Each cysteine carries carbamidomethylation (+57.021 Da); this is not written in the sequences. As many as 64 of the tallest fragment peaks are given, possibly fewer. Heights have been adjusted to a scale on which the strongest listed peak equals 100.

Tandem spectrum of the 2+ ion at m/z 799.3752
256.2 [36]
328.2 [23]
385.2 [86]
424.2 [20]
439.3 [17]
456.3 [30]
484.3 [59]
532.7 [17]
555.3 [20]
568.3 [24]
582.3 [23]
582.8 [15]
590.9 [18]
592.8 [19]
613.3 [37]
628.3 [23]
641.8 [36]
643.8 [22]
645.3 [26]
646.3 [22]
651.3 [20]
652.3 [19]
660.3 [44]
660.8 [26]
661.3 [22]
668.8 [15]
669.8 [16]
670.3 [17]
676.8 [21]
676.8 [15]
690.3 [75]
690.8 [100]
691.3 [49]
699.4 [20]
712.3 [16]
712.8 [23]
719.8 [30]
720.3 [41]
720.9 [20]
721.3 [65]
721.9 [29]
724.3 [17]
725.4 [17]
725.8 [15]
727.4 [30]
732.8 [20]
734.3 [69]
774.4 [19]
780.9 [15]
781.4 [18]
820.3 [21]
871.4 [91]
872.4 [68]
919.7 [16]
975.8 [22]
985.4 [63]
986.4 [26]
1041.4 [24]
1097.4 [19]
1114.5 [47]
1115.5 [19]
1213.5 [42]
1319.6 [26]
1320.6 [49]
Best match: GVVEVENPEHNDFL
Chance of being right: 99%
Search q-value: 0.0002 | Taxon: Homo sapiens
Fragment ions:
m/z 256.2: b3
m/z 385.2: b4
m/z 456.3: a5
m/z 484.3: b5
m/z 613.3: b6
m/z 628.3: y5-NH3
m/z 645.3: y5
m/z 660.3: b12++
m/z 699.4: a7
m/z 721.3: y12++
m/z 727.4: b7
m/z 774.4: y6
m/z 871.4: y7
m/z 985.4: y8
m/z 986.4: y8 iso1
m/z 1097.4: y9-NH3
m/z 1114.5: y9
m/z 1115.5: y9 iso1
m/z 1213.5: y10
m/z 1319.6: b12

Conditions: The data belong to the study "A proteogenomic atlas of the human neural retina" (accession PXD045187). This one is from Homo sapiens. Recorded for this sample: material: neural retina; clinical group: healthy (no visual impairment). The proteins underwent chymotrypsin digestion. Instrument = timsTOF Pro 2. Fragment masses are of low resolution, good to about 0.5 m/z.